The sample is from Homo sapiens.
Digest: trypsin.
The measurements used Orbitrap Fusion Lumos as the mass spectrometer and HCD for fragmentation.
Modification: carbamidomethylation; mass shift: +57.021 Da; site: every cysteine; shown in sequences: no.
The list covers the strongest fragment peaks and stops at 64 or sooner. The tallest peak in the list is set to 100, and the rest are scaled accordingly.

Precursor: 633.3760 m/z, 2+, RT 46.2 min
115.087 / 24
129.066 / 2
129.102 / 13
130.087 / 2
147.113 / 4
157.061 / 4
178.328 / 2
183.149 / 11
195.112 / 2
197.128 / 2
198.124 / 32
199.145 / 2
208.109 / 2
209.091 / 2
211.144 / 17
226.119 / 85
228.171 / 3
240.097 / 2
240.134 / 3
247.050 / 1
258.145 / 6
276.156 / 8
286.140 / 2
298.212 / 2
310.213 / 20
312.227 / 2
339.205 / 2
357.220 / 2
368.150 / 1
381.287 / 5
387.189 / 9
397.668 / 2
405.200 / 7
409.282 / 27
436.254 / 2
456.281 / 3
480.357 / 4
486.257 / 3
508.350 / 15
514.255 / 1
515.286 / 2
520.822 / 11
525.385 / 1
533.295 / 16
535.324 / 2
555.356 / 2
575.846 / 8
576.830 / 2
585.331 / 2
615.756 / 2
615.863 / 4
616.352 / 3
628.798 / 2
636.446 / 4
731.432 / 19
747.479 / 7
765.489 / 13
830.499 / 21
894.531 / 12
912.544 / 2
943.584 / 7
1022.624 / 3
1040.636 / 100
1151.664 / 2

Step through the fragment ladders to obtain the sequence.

Since the precursor at m/z 633.3760 has charge 2+, its neutral mass is 1264.737 Da.

y ladder (C-terminus first), start = water + proton (19.018):
y1 147.113: +128.095 = K
y2 276.156: +129.043 = E
y3 405.200: +129.044 = E
y4 533.295: +128.095 = K
y6 731.432: +198.137 = perhaps V + V
y7 830.499: +99.067 = V
y8 943.584: +113.085 = L/I
y9 1040.636: +97.052 = P
Remainder from the last y ion to MH+: 225.11 = a gap, perhaps P + Q

b series | from N-terminus | start H+ (1.007):
b2 226.119: +225.112 = a gap, perhaps P + Q
b4 436.254: +210.135 = a gap, perhaps L/I + P
b5 535.324: +99.070 = V

Result: (225.112 Da)PLV(198.137 Da)KEEK, incomplete where a mass is shown. I and L are not distinguished.

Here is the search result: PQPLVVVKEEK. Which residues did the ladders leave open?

225.112 = PQ (calculated 225.111)
198.137 = VV (calculated 198.137)
The whole peptide comes to 1264.739 Da, against 1264.737 measured.

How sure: near certain
Assigned peaks: [(129.102, "y1-H2O"), (130.087, "y1-NH3"), (147.113, "y1"), (183.149, "internal-PL-CO"), (198.124, "a2"), (199.145, "internal-VV"), (208.109, "b2-H2O"), (209.091, "b2-NH3"), (211.144, "internal-PL"), (226.119, "b2"), (228.171, "internal-VK"), (258.145, "y2-H2O"), (276.156, "y2"), (298.212, "internal-VVV"), (310.213, "internal-PLV"), (312.227, "internal-LVV"), (339.205, "internal-QPL"), (387.189, "y3-H2O"), (405.200, "y3"), (409.282, "internal-PLVV"), (436.254, "b4"), (456.281, "internal-VVKE"), (486.257, "internal-VKEE"), (508.350, "internal-PLVVV"), (515.286, "y4-H2O"), (520.822, "y9^2"), (533.295, "y4"), (535.324, "b5"), (575.846, "y10-H2O^2"), (636.446, "internal-PLVVVK"), (731.432, "y6"), (830.499, "y7"), (943.584, "y8"), (1022.624, "y9-H2O"), (1040.636, "y9"), (1151.664, "y10-NH3")]